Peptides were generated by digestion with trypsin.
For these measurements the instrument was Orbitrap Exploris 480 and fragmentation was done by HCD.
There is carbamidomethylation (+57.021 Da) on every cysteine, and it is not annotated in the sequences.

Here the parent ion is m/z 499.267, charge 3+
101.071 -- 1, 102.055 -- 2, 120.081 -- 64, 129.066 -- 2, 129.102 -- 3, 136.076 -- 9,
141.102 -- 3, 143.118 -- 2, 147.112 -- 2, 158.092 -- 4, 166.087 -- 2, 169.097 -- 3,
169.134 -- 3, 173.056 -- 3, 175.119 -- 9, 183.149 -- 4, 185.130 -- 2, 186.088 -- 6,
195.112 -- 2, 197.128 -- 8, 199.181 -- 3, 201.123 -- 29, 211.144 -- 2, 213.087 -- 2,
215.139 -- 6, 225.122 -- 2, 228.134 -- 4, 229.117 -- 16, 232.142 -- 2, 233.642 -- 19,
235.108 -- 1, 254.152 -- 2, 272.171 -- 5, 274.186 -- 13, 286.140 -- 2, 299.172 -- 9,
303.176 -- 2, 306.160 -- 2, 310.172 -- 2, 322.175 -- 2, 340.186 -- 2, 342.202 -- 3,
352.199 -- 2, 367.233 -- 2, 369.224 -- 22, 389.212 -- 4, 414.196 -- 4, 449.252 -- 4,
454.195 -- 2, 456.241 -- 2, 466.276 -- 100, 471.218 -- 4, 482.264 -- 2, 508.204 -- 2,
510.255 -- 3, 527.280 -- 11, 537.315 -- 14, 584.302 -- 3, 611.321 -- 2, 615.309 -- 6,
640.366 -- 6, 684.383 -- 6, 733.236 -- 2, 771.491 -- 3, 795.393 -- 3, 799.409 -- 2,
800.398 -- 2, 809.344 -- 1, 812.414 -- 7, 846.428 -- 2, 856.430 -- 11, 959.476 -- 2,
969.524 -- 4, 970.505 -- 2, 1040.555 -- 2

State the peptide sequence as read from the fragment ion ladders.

Charge 3+ and m/z 499.267 put the neutral mass of the precursor at 1494.779 Da.

y series | from C-terminus | start H2O + H+ (19.018):
y1 175.119: +156.101 = R
y2 272.171: +97.052 = P
y3 369.224: +97.053 = P
y4 466.276: +97.052 = P
y5 537.315: +71.039 = A
y6 684.383: +147.068 = F
y7 799.409: +115.026 = D
y8 856.430: +57.021 = G
y10 1040.555: +184.125 = a mass that would fit A + L/I
From the final y ion to the whole peptide (MH+): 455.23 = a gap, left open

b ions: N-terminus first, starting mass one proton (1.007):
b2 229.117: +228.110 = a mass that would fit D + L/I, or E + V, or M + P
b3 342.202: +113.085 = L/I
b4 456.241: +114.039 = N
b5 527.280: +71.039 = A
b6 640.366: +113.086 = L/I
b8 812.414: +172.048 = a mass that would fit D + G
b9 959.476: +147.062 = F

From these steps alone: {228.110}LNALGDFAPPPR. L stands for leucine or isoleucine, which have the same mass.

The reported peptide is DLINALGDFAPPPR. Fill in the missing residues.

228.110: DL, 228.111 by calculation
Its calculated mass is 1494.783 Da, and the precursor gives 1494.779.

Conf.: 0.99
Assigned peaks: y4 466.28; imm. F 120.08; a2 201.12; y3 369.22; y4++ 233.64; b2 229.12; y5 537.32; y8 856.43; b5 527.28; int INA 299.17; y1 175.12; b8 812.41; y6 684.38; b6 640.37; int NA 186.09; y2 272.17; y1-NH3 158.09; int IN 228.13; y4-NH3 449.25; int AP-CO 141.10; b3 342.20; b8-NH3 795.39; int AP 169.10; b5-NH3 510.26; int GD 173.06; y7 799.41; y3-NH3 352.20; int LGD 286.14; b9 959.48; y10 1040.56; b4 456.24; int PP 195.11; int AL 185.13